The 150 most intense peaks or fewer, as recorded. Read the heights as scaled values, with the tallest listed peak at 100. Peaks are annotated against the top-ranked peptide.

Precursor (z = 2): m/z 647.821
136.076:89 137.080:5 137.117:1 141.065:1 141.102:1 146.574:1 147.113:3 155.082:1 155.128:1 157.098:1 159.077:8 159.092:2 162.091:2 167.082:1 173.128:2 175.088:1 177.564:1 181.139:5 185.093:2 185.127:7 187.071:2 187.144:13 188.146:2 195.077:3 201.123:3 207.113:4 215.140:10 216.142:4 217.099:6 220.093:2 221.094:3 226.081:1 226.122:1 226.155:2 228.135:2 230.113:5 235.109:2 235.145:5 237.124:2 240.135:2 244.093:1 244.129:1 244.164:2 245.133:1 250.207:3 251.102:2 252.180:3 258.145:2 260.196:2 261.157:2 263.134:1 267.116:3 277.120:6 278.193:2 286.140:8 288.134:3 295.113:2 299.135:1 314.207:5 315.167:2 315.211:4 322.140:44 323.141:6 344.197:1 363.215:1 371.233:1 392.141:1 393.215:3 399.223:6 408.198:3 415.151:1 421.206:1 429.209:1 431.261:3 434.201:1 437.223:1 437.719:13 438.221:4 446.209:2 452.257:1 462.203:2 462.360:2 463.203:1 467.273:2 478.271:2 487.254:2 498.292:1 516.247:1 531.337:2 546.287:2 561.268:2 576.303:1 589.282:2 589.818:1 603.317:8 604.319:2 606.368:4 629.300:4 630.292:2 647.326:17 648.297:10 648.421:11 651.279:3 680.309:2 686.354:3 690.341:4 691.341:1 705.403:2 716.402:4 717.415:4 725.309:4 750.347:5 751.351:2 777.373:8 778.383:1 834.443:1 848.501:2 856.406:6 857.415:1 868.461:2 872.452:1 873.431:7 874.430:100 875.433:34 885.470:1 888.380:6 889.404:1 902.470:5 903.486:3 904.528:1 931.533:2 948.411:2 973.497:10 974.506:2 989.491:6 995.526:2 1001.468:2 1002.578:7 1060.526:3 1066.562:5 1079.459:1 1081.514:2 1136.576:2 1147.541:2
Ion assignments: y1 +R(+10.01) (185.127), y4 +YVE (576.303), y5 +N (690.341), y6 +S (777.373), y7 +P (874.430), y7 2+ (437.719), y8 +V (973.497), y8 2+ (487.254), b2 +TG (159.077), b3 +Y (322.140), b4 +V (421.206), y7-NH3 2+ (429.209), b2-H2O (141.065), a4 (393.215), int PS-CO (157.098), int PS-H2O (167.082), int PS (185.093), int GY (221.094), int PSN (299.135), int PSNYV (561.268), Imm-Y (136.076), Imm-Y iso1 (137.080), b3 iso1 (323.141), y7 2+ iso1 (438.221), y5 iso1 (691.341), y6 iso1 (778.383), y7 iso1 (875.433), y8 iso1 (974.506)
Rank 1: TGYVPSNYVER(+10.01)
Match probability: 0.99
Could also be: none
Mods: a heavy SILAC label on R11
Matched intensity: 50%
Source protein: Cytoplasmic protein NCK2 (NCK2, O43639)
Organism: Homo sapiens
Order taken from the database: T1-G2, Y8-E10

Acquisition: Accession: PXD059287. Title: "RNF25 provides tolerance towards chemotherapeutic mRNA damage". Origin (species): Homo sapiens. Conditions of this sample: strain: HAP1; material: cells; dose: 5 µM; time: 4 hours; extract: diGly (ubiquitin remnant) peptide enrichment. The proteins underwent trypsin digestion. Instrument: Q Exactive Plus; fragmentation: HCD.